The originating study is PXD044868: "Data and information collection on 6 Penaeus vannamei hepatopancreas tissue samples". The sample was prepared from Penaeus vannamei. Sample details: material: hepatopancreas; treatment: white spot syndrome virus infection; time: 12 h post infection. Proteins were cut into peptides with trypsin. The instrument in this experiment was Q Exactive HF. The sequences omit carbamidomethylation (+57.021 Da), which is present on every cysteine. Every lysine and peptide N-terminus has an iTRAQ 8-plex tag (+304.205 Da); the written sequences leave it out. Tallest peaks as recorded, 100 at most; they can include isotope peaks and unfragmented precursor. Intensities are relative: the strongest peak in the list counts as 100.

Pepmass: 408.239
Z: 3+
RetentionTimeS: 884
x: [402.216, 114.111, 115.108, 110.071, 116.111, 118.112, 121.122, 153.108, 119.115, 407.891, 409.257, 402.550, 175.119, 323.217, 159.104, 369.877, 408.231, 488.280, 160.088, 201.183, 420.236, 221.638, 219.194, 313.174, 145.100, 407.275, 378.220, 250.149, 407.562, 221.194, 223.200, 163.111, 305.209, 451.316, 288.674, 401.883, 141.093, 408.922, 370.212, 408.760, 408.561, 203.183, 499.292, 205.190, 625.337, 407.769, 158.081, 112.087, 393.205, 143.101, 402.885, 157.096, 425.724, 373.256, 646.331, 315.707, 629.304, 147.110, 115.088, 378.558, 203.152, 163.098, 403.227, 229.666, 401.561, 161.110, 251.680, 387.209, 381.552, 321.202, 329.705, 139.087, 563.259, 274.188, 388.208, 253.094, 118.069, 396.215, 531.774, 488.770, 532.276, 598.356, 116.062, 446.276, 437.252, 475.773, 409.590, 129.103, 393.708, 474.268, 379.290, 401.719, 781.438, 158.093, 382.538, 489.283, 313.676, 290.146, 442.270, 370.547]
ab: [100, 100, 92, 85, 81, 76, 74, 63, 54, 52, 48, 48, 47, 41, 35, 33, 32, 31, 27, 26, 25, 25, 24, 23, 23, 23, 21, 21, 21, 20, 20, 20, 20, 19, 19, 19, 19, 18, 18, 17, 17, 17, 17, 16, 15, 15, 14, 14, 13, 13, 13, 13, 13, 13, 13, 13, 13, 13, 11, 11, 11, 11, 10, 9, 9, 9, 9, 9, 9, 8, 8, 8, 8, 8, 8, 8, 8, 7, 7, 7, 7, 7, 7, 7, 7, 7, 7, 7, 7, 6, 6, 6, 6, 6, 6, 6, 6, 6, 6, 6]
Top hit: HGVHDVVR
Match confidence: almost certain
Other candidates: -
Calculated monoisotopic mass: 1221.6885 Da; Explained intensity: 40%; Backbone bonds with an ion: 7 of 7; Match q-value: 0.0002; Species: Penaeus vannamei; Measured neutral mass: 1221.695 Da
Annotated peaks:
| m/z | ion |
|---|---|
| 110.07 | Imm-H |
| 112.09 | Imm-R-NH3 |
| 114.11 | reporter |
| 115.11 | reporter |
| 116.11 | reporter |
| 118.11 | reporter |
| 119.12 | reporter |
| 121.12 | reporter |
| 158.09 | y1-NH3 |
| 175.12 | y1 |
| 221.64 | b1++ |
| 250.15 | b2++ |
| 274.19 | y2 |
| 305.21 | tag ion |
| 313.17 | y5++ |
| 313.68 | y5++ iso1 |
| 373.26 | y3 |
| 425.72 | b5++ |
| 442.27 | b1 |
| 488.28 | y4 |
| 489.28 | y4 iso1 |
| 499.29 | b2 |
| 598.36 | b3 |
| 625.34 | y5 |
| 781.44 | y7 |